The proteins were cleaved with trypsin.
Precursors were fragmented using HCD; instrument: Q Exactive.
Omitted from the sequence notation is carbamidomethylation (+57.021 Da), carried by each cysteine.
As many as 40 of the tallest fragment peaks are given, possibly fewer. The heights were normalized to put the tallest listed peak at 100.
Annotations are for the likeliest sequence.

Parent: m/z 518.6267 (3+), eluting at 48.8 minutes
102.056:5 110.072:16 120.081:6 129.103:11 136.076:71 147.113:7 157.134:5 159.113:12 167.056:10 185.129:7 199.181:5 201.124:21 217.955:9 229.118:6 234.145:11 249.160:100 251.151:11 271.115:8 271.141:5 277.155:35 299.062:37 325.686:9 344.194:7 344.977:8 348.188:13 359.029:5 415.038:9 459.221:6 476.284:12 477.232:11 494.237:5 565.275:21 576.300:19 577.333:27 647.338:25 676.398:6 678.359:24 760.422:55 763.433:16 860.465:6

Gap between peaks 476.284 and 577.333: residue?
Gap 101.049: threonine (T), residue mass 101.048.

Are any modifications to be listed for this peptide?
Yes, it carries a diglycine remnant of ubiquitin on K12.

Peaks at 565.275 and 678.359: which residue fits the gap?
Peak-to-peak difference 113.084; matches leucine or isoleucine (L/I), residue mass 113.084.

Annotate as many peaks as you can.
110.072 is H immonium, 129.103 is y1-18, 147.113 is y1, 234.145 is y2, 476.284 is y3, 494.237 is b5, 565.275 is b6, 577.333 is y4, 676.398 is y5, 678.359 is b7, 763.433 is y6, 860.465 is b9-18

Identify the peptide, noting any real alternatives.
ADLHGAIISVTK(gg)SK
Probability: 0.99

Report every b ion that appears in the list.
b5, b6 and b7.

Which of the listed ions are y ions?
y1, y2, y3, y4, y5 and y6.